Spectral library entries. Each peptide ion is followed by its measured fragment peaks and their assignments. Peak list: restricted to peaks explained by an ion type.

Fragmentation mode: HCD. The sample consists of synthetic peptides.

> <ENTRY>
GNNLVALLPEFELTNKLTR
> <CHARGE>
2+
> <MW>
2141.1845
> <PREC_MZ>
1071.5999
        mass    intensity          ion
--------------------------------------
    1744.007            6          y15
    1644.930           21          y14
    1573.891           11          y13
    1460.810           25          y12
    1347.726          100          y11
    1330.707            3      y11-NH3
    1121.630            3           y9
    1063.083            5 parent-NH3^2+
     872.507            2       y15^2+
     845.530            2           y7
     822.965            4       y14^2+
     795.471           10           b8
     778.445           13       b8-NH3
     777.467            2       b8-H2O
     732.438            2           y6
     682.388           13           b7
     674.368            3       y11^2+
     665.363           13       b7-NH3
     664.381            3       b7-H2O
     654.396            3           a7
     569.305            6           b6
     552.279            6       b6-NH3
     498.266            5           b5
     481.242            5       b5-NH3
     470.271            2           a5
     399.197           11           b4
     286.114            6           b3
//
Confidence in the match: 99%

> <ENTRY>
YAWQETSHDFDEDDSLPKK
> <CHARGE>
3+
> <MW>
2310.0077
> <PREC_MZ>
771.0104
        mass    intensity          ion
--------------------------------------
    1308.588           12          y11
    1193.568           10          y10
    1074.477           29       y18^2+
    1038.961          100       y17^2+
     945.925           48       y16^2+
     937.407           62   y16-NH3^2+
     936.915           15   y16-H2O^2+
     931.473           15           y8
     881.893           53       y15^2+
     872.882           25   y15-H2O^2+
     817.376           23       y14^2+
     802.430            9           y7
     766.844           13       y13^2+
     765.340           12 parent-NH3^3+
     723.330           10       y12^2+
     693.319           27 y17^3+ isotope
     692.979           19       y17^3+
     572.377           12           y5
     372.261           48           y3
     315.144           14  internal-WQ
     235.108           35           b2
     226.154           29  internal-PK
     207.113           62           a2
     159.092           62       imm. W
     147.112           10           y1
     136.076           58       imm. Y
     129.102           16       y1-H2O
     120.080            9       imm. F
//
Confidence in the match: 99%

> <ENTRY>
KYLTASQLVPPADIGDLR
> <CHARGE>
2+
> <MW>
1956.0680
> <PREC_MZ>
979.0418
        mass    intensity          ion
--------------------------------------
    1552.809            4          y15
    1451.760            6          y14
    1380.741           10          y13
    1165.651            8          y11
    1052.573           17          y10
     953.505           76           y9
     936.475           14       y9-NH3
     935.505            6       y9-H2O
     905.499            5           b8
     856.450            7           y8
     792.431            4           b7
     688.366            6           y6
     573.334           56           y5
     405.248            7           b3
     387.237            7       b3-H2O
     381.176           10 internal-PPAD
     329.182            6 internal-SQL
     288.202          100           y2
     286.141            4 internal-DIG
     284.123            4 internal-PAD
     274.154            6       b2-H2O
     216.097            8  internal-SQ
     175.119           15           y1
     158.091            4       y1-NH3
     136.075            8       imm. Y
//
Confidence in the match: 99%

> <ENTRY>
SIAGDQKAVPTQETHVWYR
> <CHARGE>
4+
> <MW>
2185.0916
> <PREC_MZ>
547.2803
        mass    intensity          ion
--------------------------------------
    1316.639            4          y10
    1118.536            4           y8
     990.478            8           y7
     861.437            8           y6
     807.922            5       y13^2+
     771.399            8           b8
     760.388           10           y5
     743.876            5       y12^2+
     708.357            7       y11^2+
     663.000           54 y17^3+ isotope
     662.666           41       y17^3+
     658.823           51       y10^2+
     650.314            7   y10-NH3^2+
     649.818            7   y10-H2O^2+
     638.987            6       y16^3+
     623.330           13           y4
     610.296            9        y9^2+
     559.771            4        y8^2+
     551.263            6    y8-NH3^2+
     524.262           15           y3
     439.550            4       y10^3+
     431.221            5        y6^2+
     380.698            6        y5^2+
     372.151            5 internal-AGDQ
     338.182            4           y2
     244.093            6  internal-DQ
     201.123           18           b2
     175.119            4           y1
     173.128          100           a2
//
Confidence in the match: 99%

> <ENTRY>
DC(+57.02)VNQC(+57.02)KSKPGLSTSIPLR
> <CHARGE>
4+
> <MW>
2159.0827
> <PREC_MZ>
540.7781
        mass    intensity          ion
--------------------------------------
    1040.595            8          y10
     822.876            6   b15-H2O^2+
     773.448           14           y7
     772.430            6       y14^2+
     682.347            4       y18^3+
     629.016           28       y17^3+
     596.329           22 y16^3+ isotope
     595.990           16       y16^3+
     585.373           27           y5
     520.809            6       y10^2+
     498.338           13           y4
     385.255          100           y3
     375.132            4           b3
     368.230            7       y3-NH3
     288.202            8           y2
     276.065           28           b2
     248.070           10           a2
     193.131           19        y3^2+
     175.119           19           y1
     155.081            4  internal-PG
//
Confidence in the match: 99%

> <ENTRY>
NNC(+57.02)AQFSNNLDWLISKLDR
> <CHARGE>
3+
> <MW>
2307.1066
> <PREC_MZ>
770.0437
        mass    intensity          ion
--------------------------------------
    1573.835           17          y13
    1372.752           12          y11
    1258.709           22          y10
    1145.631           67           y9
    1030.606           72           y8
     844.525           63           y7
     731.442           91           y6
     618.357          100           y5
     531.330           20           y4
     403.229           33           y3
     389.124           28           b3
     372.096           18       b3-NH3
     360.134           17 internal-C(+57.02)AQ
     290.147           14           y2
     229.093           56           b2
     212.067           33       b2-NH3
     202.082           19  internal-SN
     200.102           15  internal-AQ
     184.072           30 internal-SN-H2O
     175.119           73           y1
     159.092           43       imm. W
     133.043           27  imm. C(cam)
     120.081           37       imm. F
//
Confidence in the match: 99%